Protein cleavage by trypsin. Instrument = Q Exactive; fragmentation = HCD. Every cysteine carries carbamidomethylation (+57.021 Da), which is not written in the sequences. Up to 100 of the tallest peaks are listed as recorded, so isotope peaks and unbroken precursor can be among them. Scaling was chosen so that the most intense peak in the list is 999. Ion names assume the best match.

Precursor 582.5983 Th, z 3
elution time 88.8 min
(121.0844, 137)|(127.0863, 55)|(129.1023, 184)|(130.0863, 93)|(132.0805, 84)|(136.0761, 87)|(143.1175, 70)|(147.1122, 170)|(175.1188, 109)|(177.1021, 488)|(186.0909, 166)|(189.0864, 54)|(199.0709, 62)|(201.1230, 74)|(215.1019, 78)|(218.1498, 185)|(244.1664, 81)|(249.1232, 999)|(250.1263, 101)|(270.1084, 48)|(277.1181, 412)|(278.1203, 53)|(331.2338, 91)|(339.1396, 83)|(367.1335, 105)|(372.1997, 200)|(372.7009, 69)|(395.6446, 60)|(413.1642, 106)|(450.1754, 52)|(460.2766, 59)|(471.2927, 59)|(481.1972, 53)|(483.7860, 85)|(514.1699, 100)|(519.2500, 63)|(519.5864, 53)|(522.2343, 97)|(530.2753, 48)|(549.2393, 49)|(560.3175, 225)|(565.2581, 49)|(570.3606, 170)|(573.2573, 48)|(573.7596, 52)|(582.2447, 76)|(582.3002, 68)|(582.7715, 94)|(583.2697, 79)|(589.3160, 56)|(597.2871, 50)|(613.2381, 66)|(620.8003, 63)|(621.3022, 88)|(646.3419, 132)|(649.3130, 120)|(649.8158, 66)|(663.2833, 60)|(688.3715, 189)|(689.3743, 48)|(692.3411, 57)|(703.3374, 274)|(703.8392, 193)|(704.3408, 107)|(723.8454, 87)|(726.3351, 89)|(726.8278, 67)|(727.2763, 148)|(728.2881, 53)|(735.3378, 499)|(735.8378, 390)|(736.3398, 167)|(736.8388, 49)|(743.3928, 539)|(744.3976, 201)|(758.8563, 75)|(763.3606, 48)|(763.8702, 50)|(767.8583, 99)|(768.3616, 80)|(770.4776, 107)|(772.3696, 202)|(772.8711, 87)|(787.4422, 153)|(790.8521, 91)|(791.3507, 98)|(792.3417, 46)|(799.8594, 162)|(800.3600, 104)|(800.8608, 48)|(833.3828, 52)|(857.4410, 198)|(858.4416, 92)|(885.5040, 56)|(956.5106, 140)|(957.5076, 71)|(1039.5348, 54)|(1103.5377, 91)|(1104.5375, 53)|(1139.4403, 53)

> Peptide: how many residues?
16 residues.

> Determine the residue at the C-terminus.
Lysine [K].

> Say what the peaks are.
y1+	147.1122
y2+	218.1498
y3+	331.2338
y4+	460.2766
y5+	589.3160
y6+	646.3419
y7+	743.3928
y7++	372.1997
y8+	857.4410
y9+	956.5106
y10+	1103.5377
y11++	620.8003
y12++	649.3130
y14++	735.3378
y15++	799.8594
b2+	277.1181
b7++	395.6446
y1-H2O+	129.1023
y1-NH3+	130.0863
y2-NH3+	201.1230
y10-CH4SO+	1039.5348
y14-CH4SO++	703.3374
y14-H2O++	726.3351
y14-NH3++	726.8278
y15-CH4SO++	767.8583
y15-H2O++	790.8521
a2+	249.1232
internal GDGH	367.1335
internal PGEE	413.1642
internal PGEEIA	597.2871
a2+ M+1	250.1263
b2+ M+1	278.1203
y7++ M+1	372.7009
y11++ M+1	621.3022
y12++ M+1	649.8158
y14-CH4SO++ M+1	703.8392
y14-CH4SO++ M+2	704.3408
y14++ M+1	735.8378
y14++ M+2	736.3398
y14++ M+3	736.8388
y7+ M+1	744.3976
y15-CH4SO++ M+1	768.3616
y15-H2O++ M+1	791.3507
y15++ M+1	800.3600
y15++ M+2	800.8608
y8+ M+1	858.4416
y9+ M+1	957.5076
y10+ M+1	1104.5375

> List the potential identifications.
FEGDGHM(+15.99)VNPGEEIAK, probability 0.99